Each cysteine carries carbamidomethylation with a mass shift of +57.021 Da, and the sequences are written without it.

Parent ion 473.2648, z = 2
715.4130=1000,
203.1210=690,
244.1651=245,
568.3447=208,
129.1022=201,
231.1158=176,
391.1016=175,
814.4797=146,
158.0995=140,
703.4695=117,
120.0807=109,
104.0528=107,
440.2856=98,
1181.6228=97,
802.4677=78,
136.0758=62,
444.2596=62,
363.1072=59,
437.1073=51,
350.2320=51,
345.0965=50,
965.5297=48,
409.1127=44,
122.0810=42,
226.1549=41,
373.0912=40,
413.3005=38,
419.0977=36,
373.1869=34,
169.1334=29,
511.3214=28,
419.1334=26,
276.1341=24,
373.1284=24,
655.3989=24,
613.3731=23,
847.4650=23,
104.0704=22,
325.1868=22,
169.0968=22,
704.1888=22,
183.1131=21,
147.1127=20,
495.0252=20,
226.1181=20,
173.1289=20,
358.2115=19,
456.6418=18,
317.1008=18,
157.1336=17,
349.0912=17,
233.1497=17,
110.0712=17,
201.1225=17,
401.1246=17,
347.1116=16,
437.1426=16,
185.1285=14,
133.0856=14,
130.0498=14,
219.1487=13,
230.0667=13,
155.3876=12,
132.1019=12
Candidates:
1. MVFGAPVPK, probability 99%
Modifications: none
Molecular formula: C45H72N10O10S
Calculated mass: 944.5154 Da
Explained intensity: 65%
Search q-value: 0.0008
Taxon: Homo sapiens
Measured neutral mass: 944.515 Da
Fragment ions:
y7: 715.4130
a2: 203.1210
y2: 244.1651
y6: 568.3447
y1-H2O: 129.1022
b2: 231.1158
y8: 814.4797
Imm-F: 120.0807
Imm-M: 104.0528
y4: 440.2856
y2-H2O: 226.1549
internal-FGAP: 373.1869
y5: 511.3214
internal-FGA: 276.1341
internal-GAPV: 325.1868
internal-AP: 169.0968
y1: 147.1127
internal-GAP: 226.1181
y7^2+: 358.2115

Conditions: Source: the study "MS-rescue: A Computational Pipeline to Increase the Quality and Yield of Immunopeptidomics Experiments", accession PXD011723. The sample was prepared from Homo sapiens. Protease: none. The spectra were recorded on Orbitrap Fusion Lumos.